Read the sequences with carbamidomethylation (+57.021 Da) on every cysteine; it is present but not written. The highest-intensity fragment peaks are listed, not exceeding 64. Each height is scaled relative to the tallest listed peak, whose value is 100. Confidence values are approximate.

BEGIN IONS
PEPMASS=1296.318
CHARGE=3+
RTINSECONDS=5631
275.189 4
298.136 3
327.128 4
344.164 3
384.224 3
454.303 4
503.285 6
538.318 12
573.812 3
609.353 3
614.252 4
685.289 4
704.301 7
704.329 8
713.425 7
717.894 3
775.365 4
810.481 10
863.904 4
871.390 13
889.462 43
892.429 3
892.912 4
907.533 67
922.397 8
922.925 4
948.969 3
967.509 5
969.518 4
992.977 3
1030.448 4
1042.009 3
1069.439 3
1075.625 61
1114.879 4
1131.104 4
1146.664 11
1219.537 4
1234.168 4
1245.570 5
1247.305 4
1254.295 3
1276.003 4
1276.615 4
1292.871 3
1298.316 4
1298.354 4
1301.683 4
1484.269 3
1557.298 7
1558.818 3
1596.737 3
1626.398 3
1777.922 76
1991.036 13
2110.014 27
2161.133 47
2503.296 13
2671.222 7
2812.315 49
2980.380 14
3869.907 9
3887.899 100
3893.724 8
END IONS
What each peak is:
327.13  int PGDG
538.32  y10 2+
609.35  y12 2+
704.33  b6
713.43  y6
717.89  y14-NH3 2+
775.37  b7
810.48  y7
889.46  y18 2+
907.53  y8
922.40  b8
967.51  y20 2+
1075.63  y10
1146.66  y11
1301.68  y27 2+
1777.92  y18
1991.04  y21
2110.01  b20
2161.13  y23
2503.30  y26
2812.32  b28
2980.38  b30
Leading candidate: QYSDPIAM[Oxidation]YSLVDQVGLGGVPGDGFSAAPAPPPIQTVR
Confidence in the match: probable
Matched intensity: 64%
Bonds covered: 15 of 37
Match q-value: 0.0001
Order not shown by the fragments: Q1-I6, Y9-L11, D13-V15, G16-L17, G19-V20, P21-S26, P29-A30, P33-R38

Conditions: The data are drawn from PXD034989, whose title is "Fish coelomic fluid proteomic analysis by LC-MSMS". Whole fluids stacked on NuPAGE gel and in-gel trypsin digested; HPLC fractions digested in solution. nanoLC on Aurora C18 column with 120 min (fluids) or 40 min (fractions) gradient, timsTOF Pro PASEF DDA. The enzyme used for digestion was trypsin. Source instrument: timsTOF Pro.